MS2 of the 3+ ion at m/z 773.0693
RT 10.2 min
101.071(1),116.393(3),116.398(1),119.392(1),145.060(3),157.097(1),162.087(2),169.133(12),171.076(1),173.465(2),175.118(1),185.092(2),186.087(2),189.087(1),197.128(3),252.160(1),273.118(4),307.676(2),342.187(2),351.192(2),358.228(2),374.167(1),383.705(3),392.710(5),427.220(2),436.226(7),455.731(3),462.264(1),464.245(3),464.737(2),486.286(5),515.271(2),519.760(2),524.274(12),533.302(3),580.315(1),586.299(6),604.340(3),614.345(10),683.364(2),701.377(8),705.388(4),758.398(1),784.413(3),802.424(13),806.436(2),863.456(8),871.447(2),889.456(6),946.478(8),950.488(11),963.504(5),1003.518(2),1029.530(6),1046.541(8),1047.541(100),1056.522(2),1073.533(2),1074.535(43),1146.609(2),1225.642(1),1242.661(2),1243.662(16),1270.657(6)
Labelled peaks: 101.071: imm(Q); 145.060: int SG; 157.097: int PS-CO; 169.133: int PV-CO; 171.076: int ST-H2O; 175.118: y1; 185.092: int PS; 186.087: int GQ; 189.087: int ST; 197.128: int PV; 273.118: int SGQ; 358.228: b1; 374.167: int TSGQ; 462.264: y4; 486.286: b2; 515.271: y11-H2O++; 524.274: y11++; 533.302: y5; 604.340: y6; 614.345: b3; 683.364: b4-H2O; 701.377: b4; 705.388: y7; 784.413: b5-H2O; 802.424: b5; 806.436: y8; 863.456: y9; 871.447: b6-H2O; 889.456: b6; 946.478: b7; 950.488: y10; 1029.530: y11-H2O; 1046.541: a8; 1047.541: y11; 1056.522: b8-H2O; 1074.535: b8; 1146.609: y12; 1225.642: y13-H2O; 1242.661: a10; 1243.662: y13; 1270.657: b10
Sequence: (tmt)-QQQSTSGQPVPSGTTAATVSR
ID confidence: confident, 99%
Molecular formula: C92[13C]4H162N29[15N]O36
Bonds covered: 18 of 20
From protein: Class E vacuolar protein-sorting machinery protein HSE1 (CTHT_0042300, G0SAH4)
Position in protein: 210-230
Precursor neutral mass: 2316.186 Da

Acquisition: Biological source: Thermochaetoides thermophila. Sample conditions: strain: CGMCC 3.17990; material: mycelium; medium: CCM medium; time: 3 days growth; temperature: 30, 50 and 55 °C mixed in one TMT set; fraction: 4. Proteins were subjected to digestion with trypsin. MS/MS on Q Exactive Plus, fragmentation by HCD.